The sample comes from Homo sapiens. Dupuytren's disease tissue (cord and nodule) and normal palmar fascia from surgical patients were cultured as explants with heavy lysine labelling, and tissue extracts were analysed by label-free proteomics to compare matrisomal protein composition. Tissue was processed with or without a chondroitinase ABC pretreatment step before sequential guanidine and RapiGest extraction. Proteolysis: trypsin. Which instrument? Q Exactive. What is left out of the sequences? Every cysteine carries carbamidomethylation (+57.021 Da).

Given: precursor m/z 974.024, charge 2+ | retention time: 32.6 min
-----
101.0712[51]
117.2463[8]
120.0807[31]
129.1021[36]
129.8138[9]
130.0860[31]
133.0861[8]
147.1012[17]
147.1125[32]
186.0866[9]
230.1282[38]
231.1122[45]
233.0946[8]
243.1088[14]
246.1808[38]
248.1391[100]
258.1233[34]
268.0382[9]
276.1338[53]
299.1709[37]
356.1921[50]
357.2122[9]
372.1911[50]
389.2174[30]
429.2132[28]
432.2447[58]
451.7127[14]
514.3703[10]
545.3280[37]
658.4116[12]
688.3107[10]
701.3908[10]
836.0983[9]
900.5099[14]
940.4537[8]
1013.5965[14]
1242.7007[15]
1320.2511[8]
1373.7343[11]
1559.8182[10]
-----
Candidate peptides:
* QFLGQMTQLNQLLGEVK 99%
Modifications: none
Theoretical neutral mass: 1946.0295 Da
Cleavages seen: 11 of 16
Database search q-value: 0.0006
Protein match: Thrombospondin-4 (THBS4, P35443)
Location: 222-238
Taxon: Homo sapiens
Measured neutral mass: 1946.033 Da
Labelled peaks: 248.1391 (a2+); 432.2447 (y4+); 276.1338 (b2+); 101.0712 (a1+); 356.1921 (int QLN); 372.1911 (b3-NH3+); 246.1808 (y2+); 299.1709 (int LGQ); 545.3280 (y5+); 129.1021 (y1-H2O+); 258.1233 (b2-H2O+); 147.1125 (y1+); 120.0807 (Imm-F); 130.0860 (y1-NH3+); 389.2174 (b3+); 429.2132 (b4-NH3+); 1242.7007 (y11+); 1013.5965 (y9+); 243.1088 (int NQ); 900.5099 (y8+); 658.4116 (y6+); 1373.7343 (y12+); 688.3107 (b6-NH3+); 357.2122 (y3-H2O+); 186.0866 (int GQ); 233.0946 (int MT)